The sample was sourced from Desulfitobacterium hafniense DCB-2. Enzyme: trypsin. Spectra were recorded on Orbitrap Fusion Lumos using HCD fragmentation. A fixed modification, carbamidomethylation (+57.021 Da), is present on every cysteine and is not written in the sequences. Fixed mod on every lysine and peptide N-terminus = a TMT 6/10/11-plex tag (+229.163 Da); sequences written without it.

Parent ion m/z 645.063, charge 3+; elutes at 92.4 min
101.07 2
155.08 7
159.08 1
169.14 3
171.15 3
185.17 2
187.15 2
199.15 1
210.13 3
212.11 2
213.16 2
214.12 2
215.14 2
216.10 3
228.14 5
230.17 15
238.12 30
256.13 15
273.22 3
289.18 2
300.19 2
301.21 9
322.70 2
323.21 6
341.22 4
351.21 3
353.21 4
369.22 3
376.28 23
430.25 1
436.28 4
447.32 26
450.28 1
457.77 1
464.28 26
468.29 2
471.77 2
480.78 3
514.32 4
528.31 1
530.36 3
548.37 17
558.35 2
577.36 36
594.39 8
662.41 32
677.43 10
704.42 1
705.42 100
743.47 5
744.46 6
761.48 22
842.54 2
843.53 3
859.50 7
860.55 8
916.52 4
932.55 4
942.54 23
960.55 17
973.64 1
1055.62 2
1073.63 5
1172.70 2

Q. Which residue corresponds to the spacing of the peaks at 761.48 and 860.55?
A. Subtraction gives 99.07, which matches the residue mass of valine (V) (99.07).

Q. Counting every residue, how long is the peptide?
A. It has 14 residues.

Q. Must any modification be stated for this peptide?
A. None to report.

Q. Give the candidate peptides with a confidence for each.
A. AYLQPGTIVVNTAK 0.99

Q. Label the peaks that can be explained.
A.
* 101.07 = Imm-Q
* 155.08 = internal-PG
* 159.08 = internal-GT
* 171.15 = internal-VV-28
* 185.17 = internal-IV-28
* 187.15 = internal-TI-28
* 199.15 = internal-VV
* 213.16 = internal-IV
* 214.12 = internal-VN
* 215.14 = internal-TI
* 216.10 = internal-NT
* 230.17 = intact tag
* 238.12 = internal-PGT-18
* 256.13 = internal-PGT
* 273.22 = a1
* 301.21 = b1
* 322.70 = y4-18(2+)
* 369.22 = internal-PGTI
* 376.28 = y1
* 436.28 = a2
* 447.32 = y2
* 464.28 = b2
* 468.29 = internal-PGTIV
* 530.36 = y3-18
* 548.37 = y3
* 577.36 = b3
* 662.41 = y4
* 677.43 = a4
* 705.42 = b4
* 743.47 = y5-18
* 744.46 = y5-17
* 761.48 = y5
* 842.54 = y6-18
* 843.53 = y6-17
* 859.50 = b6
* 860.55 = y6
* 932.55 = a7
* 942.54 = b7-18
* 960.55 = b7
* 973.64 = y7
* 1055.62 = b8-18
* 1073.63 = b8
* 1172.70 = b9

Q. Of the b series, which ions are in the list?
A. b1, b2, b3, b4, b6, b7, b8 and b9.